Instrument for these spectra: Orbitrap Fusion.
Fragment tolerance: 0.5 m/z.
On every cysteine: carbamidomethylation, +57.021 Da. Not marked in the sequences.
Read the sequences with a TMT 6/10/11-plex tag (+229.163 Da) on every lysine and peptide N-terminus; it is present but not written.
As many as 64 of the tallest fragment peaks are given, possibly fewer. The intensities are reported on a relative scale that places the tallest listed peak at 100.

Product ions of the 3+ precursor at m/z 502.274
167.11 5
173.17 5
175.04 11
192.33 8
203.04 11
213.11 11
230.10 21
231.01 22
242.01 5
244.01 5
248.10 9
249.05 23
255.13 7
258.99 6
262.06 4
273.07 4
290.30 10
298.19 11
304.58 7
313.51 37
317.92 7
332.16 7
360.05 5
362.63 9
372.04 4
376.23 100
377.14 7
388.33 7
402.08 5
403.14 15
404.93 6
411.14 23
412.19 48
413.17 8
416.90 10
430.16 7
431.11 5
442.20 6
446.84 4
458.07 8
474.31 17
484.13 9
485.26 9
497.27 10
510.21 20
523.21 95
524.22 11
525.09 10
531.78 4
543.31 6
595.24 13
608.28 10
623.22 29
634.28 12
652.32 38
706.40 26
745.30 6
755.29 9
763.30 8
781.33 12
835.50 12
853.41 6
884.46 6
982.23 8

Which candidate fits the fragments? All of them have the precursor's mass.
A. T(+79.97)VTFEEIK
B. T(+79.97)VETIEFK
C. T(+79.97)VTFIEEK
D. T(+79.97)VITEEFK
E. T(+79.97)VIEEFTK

D
b and y ions matched: 3 for A, 8 for B, 5 for C, 11 for D and 6 for E.

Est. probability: 99%
Interpreted peaks: b4-H3PO4^2 = 313.51; b4^2 = 362.63; y1 = 376.23; y1 M+1 = 377.14; b1 = 411.14; b2-H3PO4 = 412.19; b2-H3PO4 M+1 = 413.17; b2 = 510.21; y2 = 523.21; y2 M+1 = 524.22; a3 = 595.24; b3 = 623.22; y3-H2O = 634.28; y3 = 652.32; y4 = 781.33; b5 = 853.41; b6-H3PO4 = 884.46